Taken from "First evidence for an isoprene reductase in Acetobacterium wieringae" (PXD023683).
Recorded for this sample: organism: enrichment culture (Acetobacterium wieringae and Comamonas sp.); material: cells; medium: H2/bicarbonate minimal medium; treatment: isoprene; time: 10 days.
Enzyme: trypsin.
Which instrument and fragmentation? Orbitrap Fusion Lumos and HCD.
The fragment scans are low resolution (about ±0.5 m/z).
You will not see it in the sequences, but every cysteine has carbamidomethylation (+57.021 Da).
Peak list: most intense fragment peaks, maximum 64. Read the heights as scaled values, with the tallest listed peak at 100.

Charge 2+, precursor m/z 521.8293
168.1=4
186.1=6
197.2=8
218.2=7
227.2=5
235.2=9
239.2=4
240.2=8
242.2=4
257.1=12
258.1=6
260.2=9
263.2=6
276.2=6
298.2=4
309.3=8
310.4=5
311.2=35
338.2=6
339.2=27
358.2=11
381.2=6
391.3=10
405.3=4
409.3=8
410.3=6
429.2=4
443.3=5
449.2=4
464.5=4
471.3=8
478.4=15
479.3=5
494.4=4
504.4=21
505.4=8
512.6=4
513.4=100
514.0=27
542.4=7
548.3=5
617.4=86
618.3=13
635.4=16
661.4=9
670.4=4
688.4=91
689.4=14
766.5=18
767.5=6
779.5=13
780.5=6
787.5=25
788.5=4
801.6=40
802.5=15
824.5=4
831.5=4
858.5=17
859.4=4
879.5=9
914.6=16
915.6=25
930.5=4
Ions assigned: 242.2 b2; 276.2 y2; 309.3 y5++; 338.2 b3-NH3; 405.3 y3; 409.3 b4-NH3; 504.4 y4; 505.4 y4 isotope; 617.4 y5; 618.3 y5 isotope; 670.4 y6-H2O; 688.4 y6; 689.4 y6 isotope; 801.6 y7; 802.5 y7 isotope; 914.6 y8
Peptide matches: {"KILAIVEEK": "confident, 99%"}
Modified residues: none | Calculated monoisotopic mass: 1041.6434 Da | Mass error: +0.6 ppm | Neutral mass: 1041.644 Da | Stretches of unproven order: E8-K9